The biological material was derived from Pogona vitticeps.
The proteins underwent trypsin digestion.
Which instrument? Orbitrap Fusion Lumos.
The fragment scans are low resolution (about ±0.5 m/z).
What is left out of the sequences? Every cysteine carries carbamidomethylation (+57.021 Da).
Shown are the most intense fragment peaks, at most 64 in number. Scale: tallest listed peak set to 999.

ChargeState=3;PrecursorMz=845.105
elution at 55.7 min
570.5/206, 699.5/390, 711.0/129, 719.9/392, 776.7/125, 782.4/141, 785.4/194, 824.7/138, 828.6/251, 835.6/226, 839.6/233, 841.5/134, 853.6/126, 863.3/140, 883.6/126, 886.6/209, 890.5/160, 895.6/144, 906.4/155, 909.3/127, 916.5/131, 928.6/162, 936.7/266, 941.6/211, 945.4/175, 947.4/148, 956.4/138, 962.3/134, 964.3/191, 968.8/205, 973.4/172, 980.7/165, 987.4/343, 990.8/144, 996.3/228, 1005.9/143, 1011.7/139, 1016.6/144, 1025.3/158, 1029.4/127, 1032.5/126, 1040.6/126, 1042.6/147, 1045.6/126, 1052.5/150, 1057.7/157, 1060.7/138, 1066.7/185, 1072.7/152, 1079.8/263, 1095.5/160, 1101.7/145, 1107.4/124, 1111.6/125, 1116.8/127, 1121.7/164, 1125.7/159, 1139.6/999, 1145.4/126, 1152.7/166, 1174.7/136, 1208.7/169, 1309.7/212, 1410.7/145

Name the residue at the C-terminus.
Arginine, R.

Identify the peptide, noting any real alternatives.
VSSTWTTTTSATGLPTLEPAPMKR 0.99

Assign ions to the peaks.
* 1139.6 = y10
* 699.5 = y6
* 987.4 = y19^2
* 936.7 = y18^2
* 828.6 = y7
* 835.6 = y16^2
* 1309.7 = y12
* 941.6 = y8
* 570.5 = y10^2
* 1052.5 = b10
* 1042.6 = y9
* 853.6 = b17^2

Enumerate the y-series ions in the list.
y6, y7, y8, y9, y10, y12, y16, y18 and y19.

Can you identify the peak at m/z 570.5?
The peak at m/z 570.5 belongs to y10^2, i.e. the last 10 residues (PTLEPAPMKR), charge 2+.

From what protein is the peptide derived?
Phosphodiesterase (PDE3A, A0ABM5GDV0), residues 504 to 527.